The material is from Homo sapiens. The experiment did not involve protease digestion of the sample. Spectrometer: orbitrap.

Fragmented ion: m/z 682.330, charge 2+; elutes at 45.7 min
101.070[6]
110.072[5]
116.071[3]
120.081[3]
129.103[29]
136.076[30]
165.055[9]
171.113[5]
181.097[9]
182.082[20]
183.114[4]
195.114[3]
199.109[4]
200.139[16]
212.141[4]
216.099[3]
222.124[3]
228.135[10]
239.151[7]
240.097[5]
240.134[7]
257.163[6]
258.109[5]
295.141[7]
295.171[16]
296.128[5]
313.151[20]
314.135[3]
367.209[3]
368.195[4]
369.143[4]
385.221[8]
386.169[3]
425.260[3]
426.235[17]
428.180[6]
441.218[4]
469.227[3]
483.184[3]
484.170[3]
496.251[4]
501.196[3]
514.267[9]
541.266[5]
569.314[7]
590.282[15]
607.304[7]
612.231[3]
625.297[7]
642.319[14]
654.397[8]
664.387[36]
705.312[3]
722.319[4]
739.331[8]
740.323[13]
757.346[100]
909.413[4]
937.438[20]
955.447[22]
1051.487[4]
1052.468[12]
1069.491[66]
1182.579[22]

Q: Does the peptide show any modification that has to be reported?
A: None.

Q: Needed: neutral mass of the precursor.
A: 1362.645 Da, calculated as (m/z − 1.00728) × 2.

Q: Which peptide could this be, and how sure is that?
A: KQQEQDPTNLY
Assignment confidence: 99%
Runners-up: n/a

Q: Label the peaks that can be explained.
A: 182.082 is y1; 607.304 is y5; 257.163 is b2; 385.221 is b3; 514.267 is b4; 642.319 is b5; 757.346 is b6; 955.447 is b8; 1069.491 is b9; 1182.579 is b10; 590.282 is y5-NH3; 705.312 is y6-NH3; 239.151 is b2-H2O; 240.134 is b2-NH3; 367.209 is b3-H2O; 368.195 is b3-NH3; 496.251 is b4-H2O; 625.297 is b5-NH3; 313.151 is b5-NH3 2+; 739.331 is b6-H2O; 740.323 is b6-NH3; 937.438 is b8-H2O; 469.227 is b8-H2O 2+; 1051.487 is b9-H2O; 1052.468 is b9-NH3; 171.113 is PT-CO internal; 181.097 is PT-H2O internal; 199.109 is PT internal; 200.139 is NL-CO internal; 216.099 is TN internal; 228.135 is NL internal; 240.097 is QE-H2O internal; 258.109 is QE internal; 314.135 is DPT internal; 386.169 is QQE internal; 426.235 is PTNL internal; 428.180 is DPTN internal; 501.196 is QEQD internal; 101.070 is Q immonium; 136.076 is Y immonium

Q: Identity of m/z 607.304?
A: The ion y5 accounts for m/z 607.304: the last 5 residues (PTNLY), charge 1+.

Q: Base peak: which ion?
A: The peak at m/z 757.346 comes from b6, that is, the first 6 residues (KQQEQD), charge 1+.

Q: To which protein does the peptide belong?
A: RNA-binding motif, single-stranded-interacting protein 1 (RBMS1, P29558), residues 134 to 144; it is shared, with other genes numbering 2.

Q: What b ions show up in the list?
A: b2, b3, b4, b5, b6, b8, b9 and b10.